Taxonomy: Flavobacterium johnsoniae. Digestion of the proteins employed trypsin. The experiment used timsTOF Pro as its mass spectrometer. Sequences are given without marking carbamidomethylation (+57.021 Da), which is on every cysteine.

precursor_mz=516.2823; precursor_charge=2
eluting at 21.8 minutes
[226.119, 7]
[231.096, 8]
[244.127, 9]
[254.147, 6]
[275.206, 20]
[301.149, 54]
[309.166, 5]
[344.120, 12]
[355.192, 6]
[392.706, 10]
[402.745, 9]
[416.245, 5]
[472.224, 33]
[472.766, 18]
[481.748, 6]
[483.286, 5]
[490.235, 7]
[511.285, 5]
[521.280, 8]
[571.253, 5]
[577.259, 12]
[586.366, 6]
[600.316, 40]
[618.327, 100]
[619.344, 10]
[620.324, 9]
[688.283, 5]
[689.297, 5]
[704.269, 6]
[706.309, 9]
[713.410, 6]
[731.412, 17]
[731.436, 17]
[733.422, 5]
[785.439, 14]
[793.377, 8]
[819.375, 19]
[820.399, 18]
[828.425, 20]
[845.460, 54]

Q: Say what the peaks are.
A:
mz,ion
275.206,y2
521.280,y4
618.327,y5
731.412,y6
845.460,y7
472.766,y8++
301.149,b3
511.285,b5
600.316,y5-H2O
713.410,y6-H2O
828.425,y7-NH3
244.127,internal DK
472.224,internal PMDK

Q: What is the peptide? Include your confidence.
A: SVNLPMDKK - 99%

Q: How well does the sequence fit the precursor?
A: Theoretical m/z = 516.2813, thus error = +1.9 ppm.

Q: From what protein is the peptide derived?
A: Ribonucleoside-triphosphate reductase class III catalytic subunit (SAMN05444388_11233, A0A1M5TTG1), residues 30 to 38.

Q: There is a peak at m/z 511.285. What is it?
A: The ion at m/z 511.285 is b5, corresponding to the first 5 residues (SVNLP), charge 1+.

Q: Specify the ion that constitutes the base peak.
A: The ion y5 accounts for m/z 618.327: the last 5 residues (PMDKK), charge 1+.